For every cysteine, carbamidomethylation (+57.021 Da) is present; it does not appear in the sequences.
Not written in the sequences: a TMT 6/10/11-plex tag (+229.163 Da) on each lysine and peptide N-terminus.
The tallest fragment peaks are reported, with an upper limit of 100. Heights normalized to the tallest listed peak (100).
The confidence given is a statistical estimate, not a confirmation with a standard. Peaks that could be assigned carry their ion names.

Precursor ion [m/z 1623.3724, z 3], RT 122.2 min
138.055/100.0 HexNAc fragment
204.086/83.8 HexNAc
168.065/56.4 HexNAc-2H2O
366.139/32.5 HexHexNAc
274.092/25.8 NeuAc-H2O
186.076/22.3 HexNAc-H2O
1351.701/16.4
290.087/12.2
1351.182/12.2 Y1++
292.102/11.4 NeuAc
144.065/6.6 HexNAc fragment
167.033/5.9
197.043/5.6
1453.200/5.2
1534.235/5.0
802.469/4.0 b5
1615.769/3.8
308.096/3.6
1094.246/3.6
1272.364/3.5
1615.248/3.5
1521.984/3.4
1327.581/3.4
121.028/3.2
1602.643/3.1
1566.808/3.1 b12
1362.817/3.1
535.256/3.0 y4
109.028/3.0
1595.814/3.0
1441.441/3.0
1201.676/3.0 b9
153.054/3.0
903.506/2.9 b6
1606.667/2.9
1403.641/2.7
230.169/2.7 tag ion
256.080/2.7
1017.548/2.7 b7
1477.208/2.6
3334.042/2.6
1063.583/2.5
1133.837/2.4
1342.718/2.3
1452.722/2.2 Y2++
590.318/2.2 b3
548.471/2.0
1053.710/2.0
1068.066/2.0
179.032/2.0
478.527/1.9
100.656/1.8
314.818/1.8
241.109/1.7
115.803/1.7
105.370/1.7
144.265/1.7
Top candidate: LSCLVTNLASYDGLNISWSR with an N-glycan of about 2368 Da, composition not settled, taking the precursor as the M+2 isotope peak, fairly high
Measured neutral mass: 4867.095 Da

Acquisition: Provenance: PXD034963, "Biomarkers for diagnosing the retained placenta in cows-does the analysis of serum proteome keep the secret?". Species of origin: Bos taurus. Sample details: material: serum; time: 12-24 h after calving; mixed groups: retained placenta and physiologic puerperium samples plus pooled internal standard. The protease used was trypsin. The experiment used Q Exactive as its mass spectrometer.